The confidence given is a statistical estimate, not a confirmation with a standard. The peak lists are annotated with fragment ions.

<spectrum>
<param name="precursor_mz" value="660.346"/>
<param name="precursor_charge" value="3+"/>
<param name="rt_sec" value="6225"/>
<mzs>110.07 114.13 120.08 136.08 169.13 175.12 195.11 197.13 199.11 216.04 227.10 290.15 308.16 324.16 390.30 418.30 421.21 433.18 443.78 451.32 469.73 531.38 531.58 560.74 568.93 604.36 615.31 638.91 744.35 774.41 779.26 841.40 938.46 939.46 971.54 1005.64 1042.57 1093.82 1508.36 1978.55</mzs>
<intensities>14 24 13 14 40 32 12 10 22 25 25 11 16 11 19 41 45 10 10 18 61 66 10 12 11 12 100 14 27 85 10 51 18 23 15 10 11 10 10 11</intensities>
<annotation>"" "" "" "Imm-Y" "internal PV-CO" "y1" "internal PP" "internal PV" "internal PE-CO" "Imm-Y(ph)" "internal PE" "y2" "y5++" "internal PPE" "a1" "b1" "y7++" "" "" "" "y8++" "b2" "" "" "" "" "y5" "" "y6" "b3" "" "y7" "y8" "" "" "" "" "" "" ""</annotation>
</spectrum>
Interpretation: (tmtpro)-LLY(ph)PVAPPEPVEDR
P(correct): 99%
Mods: a TMTpro tag on the N-terminus and phosphorylation on Y3
Calculated monoisotopic mass: 1978.0137 Da
Bonds covered: 9 of 13
Species: Homo sapiens
Residues whose order the peaks leave open: P4-A6, P10-E12

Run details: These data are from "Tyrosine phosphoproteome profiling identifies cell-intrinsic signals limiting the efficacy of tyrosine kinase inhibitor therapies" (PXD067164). Taxonomy: Homo sapiens. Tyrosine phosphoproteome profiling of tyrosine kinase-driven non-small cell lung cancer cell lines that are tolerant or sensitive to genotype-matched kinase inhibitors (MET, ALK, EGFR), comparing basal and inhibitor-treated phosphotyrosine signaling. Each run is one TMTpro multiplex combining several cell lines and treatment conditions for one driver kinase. The sample: material: cultured cancer cells; medium: RPMI-1640 with 10% FBS; extract: phosphotyrosine peptide immunoprecipitation then Fe-NTA enrichment. The enzyme used for digestion was trypsin. The measurements used Orbitrap Exploris 480 as the mass spectrometer and HCD for fragmentation.